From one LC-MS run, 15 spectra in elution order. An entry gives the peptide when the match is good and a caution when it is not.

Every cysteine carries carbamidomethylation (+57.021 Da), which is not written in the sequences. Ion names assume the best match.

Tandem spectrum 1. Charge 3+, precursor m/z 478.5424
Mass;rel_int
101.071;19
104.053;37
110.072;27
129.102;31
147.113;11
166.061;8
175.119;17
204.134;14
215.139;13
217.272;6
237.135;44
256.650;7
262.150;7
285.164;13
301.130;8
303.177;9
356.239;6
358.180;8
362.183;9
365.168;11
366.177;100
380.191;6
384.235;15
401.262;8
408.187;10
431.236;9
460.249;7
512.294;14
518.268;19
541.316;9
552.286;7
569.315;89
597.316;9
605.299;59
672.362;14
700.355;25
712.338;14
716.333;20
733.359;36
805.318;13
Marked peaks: 110.072 imm H | 175.119 y1 | 805.318 y6 | 301.130 b2
Rank 1: HYEAKPDCEER [90%]
Monoisotopic mass: 1432.6041 Da; Backbone bonds with an ion: 3 of 10; Protein: Ras-specific guanine nucleotide-releasing factor 1 (RASGRF1, Q13972)

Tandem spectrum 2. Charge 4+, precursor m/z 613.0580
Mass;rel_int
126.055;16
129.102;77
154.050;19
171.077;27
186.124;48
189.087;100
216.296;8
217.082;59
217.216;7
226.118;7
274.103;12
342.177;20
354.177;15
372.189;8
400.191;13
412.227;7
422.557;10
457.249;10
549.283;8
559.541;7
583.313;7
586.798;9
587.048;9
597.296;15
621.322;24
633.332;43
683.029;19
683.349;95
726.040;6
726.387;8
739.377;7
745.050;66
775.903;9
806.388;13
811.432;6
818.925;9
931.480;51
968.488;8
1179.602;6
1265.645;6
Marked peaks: 189.087 a2 | 683.349 y6 | 745.050 y22^3 | 217.082 b2 | 931.480 y18^2 | 186.124 internal-GK | 633.332 y12^2 | 621.322 y18^3 | 342.177 y6^2 | 683.029 y20^3 | 597.296 internal-PQGEGK | 274.103 b3 | 422.557 y12^3 | 457.249 y4 | 818.925 y16^2 | 372.189 internal-GEGK | 549.283 y10^2 | 226.118 internal-PQ | 811.432 y7 | 726.040 y21^3 | 1265.645 y12
Rank 1: SEGEGKPQGEGKPASQAKPEGQPR [90%]
Monoisotopic mass: 2448.1993 Da; Backbone bonds with an ion: 10 of 23; Protein: Transcription elongation factor A protein-like 6 (TCEAL6, Q6IPX3)

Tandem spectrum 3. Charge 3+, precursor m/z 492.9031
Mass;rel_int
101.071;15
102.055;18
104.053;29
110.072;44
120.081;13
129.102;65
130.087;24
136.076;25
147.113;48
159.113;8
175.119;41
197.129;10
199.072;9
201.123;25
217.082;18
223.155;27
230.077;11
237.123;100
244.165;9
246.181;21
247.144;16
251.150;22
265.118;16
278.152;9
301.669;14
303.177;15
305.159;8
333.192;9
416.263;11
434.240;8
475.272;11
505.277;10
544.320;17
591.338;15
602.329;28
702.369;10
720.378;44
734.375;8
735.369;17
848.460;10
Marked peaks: 129.102 y1-18 | 147.113 y1 | 602.329 y5 | 130.087 y1-17 | 102.055 imm E | 301.669 y5^2 | 505.277 y4 | 333.192 y2 | 434.240 y3
Rank 1: KTTGEENDPATWK [90%]
Monoisotopic mass: 1475.6892 Da; Backbone bonds with an ion: 5 of 12; Protein: Isoform 6 of Dynamin-1-like protein (DNM1L, O00429-6)

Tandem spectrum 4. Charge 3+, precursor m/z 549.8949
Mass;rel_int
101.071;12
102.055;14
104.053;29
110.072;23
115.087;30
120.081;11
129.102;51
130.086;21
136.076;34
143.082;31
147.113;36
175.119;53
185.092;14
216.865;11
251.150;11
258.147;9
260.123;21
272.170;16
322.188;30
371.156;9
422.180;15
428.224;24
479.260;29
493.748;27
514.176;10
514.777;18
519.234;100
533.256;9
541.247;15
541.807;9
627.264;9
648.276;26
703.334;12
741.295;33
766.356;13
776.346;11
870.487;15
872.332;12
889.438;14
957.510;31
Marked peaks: 519.234 y4 | 175.119 y1 | 741.295 b6 | 104.053 imm M | 648.276 y5 | 110.072 imm H | 260.123 y4^2 | 422.180 y3 | 102.055 imm E | 101.071 imm Q | 872.332 b7 | 776.346 y6 | 514.176 b4 | 371.156 b6^2 | 627.264 b5
Rank 1: CEHSINMQEPSCR [99%]
Monoisotopic mass: 1646.6599 Da; Backbone bonds with an ion: 8 of 12; Protein: Tomoregulin-2 (TMEFF2, Q9UIK5)

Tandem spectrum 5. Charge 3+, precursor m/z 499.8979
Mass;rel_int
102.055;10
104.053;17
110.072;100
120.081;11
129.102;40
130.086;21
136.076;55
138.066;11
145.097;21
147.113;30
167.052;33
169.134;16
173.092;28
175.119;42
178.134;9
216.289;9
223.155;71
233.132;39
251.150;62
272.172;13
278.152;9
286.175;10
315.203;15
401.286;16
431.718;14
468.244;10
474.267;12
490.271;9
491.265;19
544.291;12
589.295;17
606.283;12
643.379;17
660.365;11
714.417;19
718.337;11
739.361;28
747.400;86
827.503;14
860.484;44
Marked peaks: 175.119 y1 | 589.295 y5 | 104.053 imm M | 606.283 b5 | 474.267 y4 | 120.081 imm F | 718.337 y6 | 102.055 imm E
Rank 1: RFMGNSSEDALDR [90%]
Monoisotopic mass: 1496.6678 Da; Backbone bonds with an ion: 5 of 12; Protein: Sodium/hydrogen exchanger 6 (SLC9A6, Q92581)
Likely also present: TALASVAAPAK/2 at m/z 500.30, with 147.113 y1 | 173.092 b2 | 286.175 b3 | 315.203 y3 | 643.379 y7 | 714.417 y8 | 827.503 y9

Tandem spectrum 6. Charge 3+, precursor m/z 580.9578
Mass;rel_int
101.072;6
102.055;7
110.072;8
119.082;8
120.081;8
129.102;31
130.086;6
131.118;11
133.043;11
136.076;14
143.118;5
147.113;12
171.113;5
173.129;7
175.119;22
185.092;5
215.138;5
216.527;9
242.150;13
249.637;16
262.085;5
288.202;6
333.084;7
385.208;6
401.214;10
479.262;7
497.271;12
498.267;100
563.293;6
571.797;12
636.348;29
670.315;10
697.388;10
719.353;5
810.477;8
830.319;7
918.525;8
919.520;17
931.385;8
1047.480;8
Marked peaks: 498.267 y4 | 175.119 y1 | 249.637 y4^2 | 133.043 imm C(cam) | 697.388 b7 | 401.214 y3 | 670.315 y6 | 810.477 b8 | 931.385 y8 | 102.055 imm E | 333.084 internal-CGD | 719.353 b14^2
Rank 1: VKVEPSGITCGDPPER [90%]
Monoisotopic mass: 1739.8512 Da; Backbone bonds with an ion: 7 of 15; Protein: Netrin-G2 (NTNG2, Q96CW9)

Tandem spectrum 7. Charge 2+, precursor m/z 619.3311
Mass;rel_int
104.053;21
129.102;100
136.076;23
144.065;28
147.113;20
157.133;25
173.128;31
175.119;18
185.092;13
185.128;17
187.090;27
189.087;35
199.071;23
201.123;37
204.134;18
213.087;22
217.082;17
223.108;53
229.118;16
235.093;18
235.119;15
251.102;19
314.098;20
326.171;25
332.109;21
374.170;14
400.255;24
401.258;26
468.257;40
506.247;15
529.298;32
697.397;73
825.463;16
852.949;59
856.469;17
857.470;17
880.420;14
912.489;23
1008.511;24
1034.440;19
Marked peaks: 697.397 y7 | 326.171 b3 | 912.489 y9 | 213.087 b2 | 175.119 y1 | 825.463 y8 | 185.092 a2
Rank 1: DPLSQPLAPGSR [90%]
Monoisotopic mass: 1236.6463 Da; Backbone bonds with an ion: 5 of 11; Protein: Voltage-dependent N-type calcium channel subunit alpha-1B (CACNA1B, Q00975)

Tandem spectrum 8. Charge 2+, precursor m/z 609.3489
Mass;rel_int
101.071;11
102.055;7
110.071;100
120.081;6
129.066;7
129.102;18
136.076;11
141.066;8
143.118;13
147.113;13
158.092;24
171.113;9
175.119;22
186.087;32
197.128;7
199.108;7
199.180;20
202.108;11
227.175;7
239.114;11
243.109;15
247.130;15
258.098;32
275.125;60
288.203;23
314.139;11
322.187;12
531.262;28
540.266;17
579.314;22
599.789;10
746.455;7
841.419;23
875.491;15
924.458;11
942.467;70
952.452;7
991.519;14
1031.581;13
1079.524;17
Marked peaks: 579.314 y5 | 199.180 a2 | 129.102 y1-18 | 991.519 y9 | 147.113 y1 | 136.076 imm Y | 101.071 imm Q | 227.175 b2
Rank 1: ILGQQVPYATK [80%]

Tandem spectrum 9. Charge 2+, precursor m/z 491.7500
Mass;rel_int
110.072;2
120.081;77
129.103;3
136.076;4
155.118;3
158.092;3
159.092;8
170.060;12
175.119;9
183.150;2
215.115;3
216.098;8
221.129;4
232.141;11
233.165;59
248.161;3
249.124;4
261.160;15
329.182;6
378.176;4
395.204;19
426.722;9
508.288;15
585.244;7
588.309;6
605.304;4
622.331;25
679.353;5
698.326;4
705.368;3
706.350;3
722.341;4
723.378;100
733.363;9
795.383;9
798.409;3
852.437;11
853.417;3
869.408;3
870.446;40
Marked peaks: 120.081 imm F | 233.165 a2 | 261.160 b2 | 722.341 y6 | 869.408 y7 | 248.161 y2 | 129.103 y1-18
Rank 1: LFEDMVTK [90%]
Monoisotopic mass: 981.4841 Da; Backbone bonds with an ion: 3 of 7; Protein: F-box only protein 41 (FBXO41, Q8TF61)
Likely also present: IFTNLYGR/2 at m/z 492.27, with 175.119 y1 | 232.141 y2 | 395.204 y3 | 508.288 y4 | 622.331 y5 | 723.378 y6 | 870.446 y7

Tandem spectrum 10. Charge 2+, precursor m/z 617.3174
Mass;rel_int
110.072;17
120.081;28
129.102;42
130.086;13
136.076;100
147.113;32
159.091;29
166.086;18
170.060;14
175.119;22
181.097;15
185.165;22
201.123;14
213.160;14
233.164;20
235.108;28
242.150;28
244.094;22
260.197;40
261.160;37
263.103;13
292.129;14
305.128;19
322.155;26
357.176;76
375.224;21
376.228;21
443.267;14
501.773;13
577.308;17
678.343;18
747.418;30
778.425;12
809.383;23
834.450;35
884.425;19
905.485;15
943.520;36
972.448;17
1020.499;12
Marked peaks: 834.450 y8 | 747.418 y7 | 175.119 y1 | 577.308 y5 | 905.485 y9 | 501.773 y10^2
Rank 1: SSGPASGLMTLGR [90%]
Monoisotopic mass: 1232.6183 Da; Backbone bonds with an ion: 6 of 12; Protein: Disks large-associated protein 4 (DLGAP4, Q9Y2H0)

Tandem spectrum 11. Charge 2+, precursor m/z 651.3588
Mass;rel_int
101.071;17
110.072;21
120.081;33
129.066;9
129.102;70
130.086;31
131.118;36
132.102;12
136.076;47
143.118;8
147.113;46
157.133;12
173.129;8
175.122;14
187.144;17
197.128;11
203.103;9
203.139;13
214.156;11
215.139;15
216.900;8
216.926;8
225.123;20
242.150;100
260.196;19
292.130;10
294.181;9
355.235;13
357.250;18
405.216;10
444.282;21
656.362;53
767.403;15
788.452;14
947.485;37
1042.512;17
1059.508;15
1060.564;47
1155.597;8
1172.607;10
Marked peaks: 242.150 b2 | 129.102 y1-18 | 656.362 y6 | 1060.564 y9 | 136.076 imm Y | 147.113 y1 | 947.485 y8 | 130.086 y1-17 | 444.282 y4 | 225.123 b2-17 | 260.196 y2 | 357.250 y3 | 1042.512 b9 | 101.071 imm Q | 767.403 y7-17 | 355.235 b3 | 214.156 a2 | 405.216 internal-QIY | 292.130 internal-YQ | 1155.597 b10
Rank 1: LQIYQPDSPLK [99%]
Monoisotopic mass: 1300.7027 Da; Backbone bonds with an ion: 7 of 10; Protein: Ral GTPase-activating protein subunit alpha-1 (RALGAPA1, Q6GYQ0)

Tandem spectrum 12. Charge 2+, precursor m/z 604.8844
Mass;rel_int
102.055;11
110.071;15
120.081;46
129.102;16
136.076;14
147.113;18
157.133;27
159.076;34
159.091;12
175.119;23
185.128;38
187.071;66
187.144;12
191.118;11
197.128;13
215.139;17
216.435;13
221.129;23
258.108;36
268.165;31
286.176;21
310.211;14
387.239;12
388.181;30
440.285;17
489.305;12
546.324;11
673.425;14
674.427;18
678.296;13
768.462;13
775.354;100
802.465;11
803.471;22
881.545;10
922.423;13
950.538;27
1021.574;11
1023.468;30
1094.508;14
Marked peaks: 147.113 y1 | 440.285 y4 | 215.139 b2 | 129.102 y1-18 | 310.211 b3-18 | 768.462 y7 | 197.128 b2-18 | 187.144 a2 | 489.305 y9-17^2 | 881.545 y8
Rank 1: ITLLLQSPPVK [90%]
Monoisotopic mass: 1207.7540 Da; Backbone bonds with an ion: 5 of 10; Protein: E3 ubiquitin-protein ligase HECW2 (HECW2, Q9P2P5)
Likely also present: IATFPGMWER/2 at m/z 604.30, with 175.119 y1 | 185.128 b2 | 286.176 b3 | 775.354 y6 | 922.423 y7 | 1023.468 y8 | 1094.508 y9

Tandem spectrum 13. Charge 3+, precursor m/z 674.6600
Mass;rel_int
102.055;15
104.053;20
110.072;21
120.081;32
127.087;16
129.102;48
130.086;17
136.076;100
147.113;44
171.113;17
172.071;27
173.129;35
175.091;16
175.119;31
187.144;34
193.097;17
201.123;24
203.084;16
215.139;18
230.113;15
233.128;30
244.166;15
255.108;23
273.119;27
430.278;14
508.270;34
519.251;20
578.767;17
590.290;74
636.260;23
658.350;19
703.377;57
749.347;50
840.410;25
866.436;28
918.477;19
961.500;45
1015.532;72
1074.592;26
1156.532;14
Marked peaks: 136.076 imm Y | 590.290 y5 | 703.377 y6 | 175.119 y1 | 866.436 y7 | 840.410 b8 | 519.251 y4 | 104.053 imm M | 102.055 imm E | 1156.532 b11
Rank 1: LPAISDQDMNAYLAEQSR [90%]
Monoisotopic mass: 2020.9524 Da; Backbone bonds with an ion: 6 of 17; Protein: Plexin-A2 (PLXNA2, O75051)
Likely also present: NKDDYIPYPSIDEVVEK/3 at m/z 675.33, with 147.113 y1 | 636.260 b5 | 749.347 b6 | 918.477 y8 | 1015.532 y9

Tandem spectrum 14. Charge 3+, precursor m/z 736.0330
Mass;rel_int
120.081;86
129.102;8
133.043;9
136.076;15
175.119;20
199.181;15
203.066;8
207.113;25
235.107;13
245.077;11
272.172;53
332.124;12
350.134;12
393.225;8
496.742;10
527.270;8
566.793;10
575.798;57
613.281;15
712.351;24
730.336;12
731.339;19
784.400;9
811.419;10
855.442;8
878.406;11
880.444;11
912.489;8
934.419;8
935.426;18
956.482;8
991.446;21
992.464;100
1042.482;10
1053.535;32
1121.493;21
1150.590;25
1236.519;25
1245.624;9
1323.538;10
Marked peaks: 992.464 y9 | 175.119 y1 | 136.076 imm Y | 878.406 y8-17 | 496.742 y9^2
Rank 1: GAEDALVTLNMVPGQSVYGER [60%]
Likely also present: FSDEGGFTCFFR/2 at m/z 735.31, with 235.107 b2 | 350.134 b3 | 730.336 y5 | 934.419 y7 | 991.446 y8

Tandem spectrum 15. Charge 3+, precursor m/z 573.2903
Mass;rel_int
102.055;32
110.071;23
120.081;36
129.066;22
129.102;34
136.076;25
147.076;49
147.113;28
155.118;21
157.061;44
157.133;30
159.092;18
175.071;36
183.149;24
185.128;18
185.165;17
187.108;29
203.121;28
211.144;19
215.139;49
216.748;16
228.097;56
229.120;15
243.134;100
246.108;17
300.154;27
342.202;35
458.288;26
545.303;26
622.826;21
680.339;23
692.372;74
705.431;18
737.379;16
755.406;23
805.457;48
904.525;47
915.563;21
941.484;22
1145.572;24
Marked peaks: 129.102 y1-18 | 102.055 imm E | 147.113 y1 | 680.339 y12^2
Rank 1: TGTVNEDSSEIILDPK [60%]

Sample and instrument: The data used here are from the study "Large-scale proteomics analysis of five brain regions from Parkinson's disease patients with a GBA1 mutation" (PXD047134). Origin (species): Homo sapiens. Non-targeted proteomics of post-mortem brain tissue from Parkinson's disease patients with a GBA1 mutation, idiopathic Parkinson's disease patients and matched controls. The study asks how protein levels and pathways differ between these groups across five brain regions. Conditions of this sample: material: brain tissue; clinical group: idiopathic Parkinson's disease. Digested with trypsin. Fragmentation: HCD; instrument: Q Exactive HF.